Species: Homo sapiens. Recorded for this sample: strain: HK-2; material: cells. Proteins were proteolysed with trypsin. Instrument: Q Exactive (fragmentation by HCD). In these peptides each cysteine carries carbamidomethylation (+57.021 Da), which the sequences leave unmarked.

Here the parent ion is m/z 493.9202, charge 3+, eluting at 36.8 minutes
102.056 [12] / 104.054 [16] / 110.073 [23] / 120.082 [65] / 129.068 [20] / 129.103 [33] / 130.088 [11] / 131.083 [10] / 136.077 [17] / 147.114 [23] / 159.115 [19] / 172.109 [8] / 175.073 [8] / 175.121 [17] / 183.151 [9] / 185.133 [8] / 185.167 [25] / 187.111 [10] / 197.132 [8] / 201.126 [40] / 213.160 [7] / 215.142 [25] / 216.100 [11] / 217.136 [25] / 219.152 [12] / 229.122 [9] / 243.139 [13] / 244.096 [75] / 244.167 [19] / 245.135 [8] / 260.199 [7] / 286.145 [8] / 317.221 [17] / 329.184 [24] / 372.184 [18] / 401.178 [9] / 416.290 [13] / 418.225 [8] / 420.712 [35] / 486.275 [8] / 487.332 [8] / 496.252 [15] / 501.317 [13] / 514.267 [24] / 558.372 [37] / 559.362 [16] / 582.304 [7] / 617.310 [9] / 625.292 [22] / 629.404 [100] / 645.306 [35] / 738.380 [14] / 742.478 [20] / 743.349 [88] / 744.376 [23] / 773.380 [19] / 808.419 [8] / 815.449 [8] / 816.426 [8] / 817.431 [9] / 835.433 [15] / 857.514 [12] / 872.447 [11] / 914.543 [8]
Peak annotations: 175.121 is y1 +R; 496.252 is y4 +SAY; 625.292 is y5 +E; 738.380 is y6 +L; 835.433 is y7 +P; 418.225 is y7^2+; 401.178 is b3 +RDE; 514.267 is b4 +L; 645.306 is b5 +M; 817.431 is y7-H2O; 617.310 is a5; 102.056 is imm(E); 104.054 is imm(M); 136.077 is imm(Y)
Peptide: RDELMPLESAYR
Confidence in the match: 0.99
Mods: none
Calculated mass: 1478.7188 Da
Precursor mass error: +13.5 ppm
Intensity explained: 18%
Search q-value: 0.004
Protein: Cartilage-associated protein (CRTAP, O75718)
Order not shown by the fragments: R1-E3, S9-Y11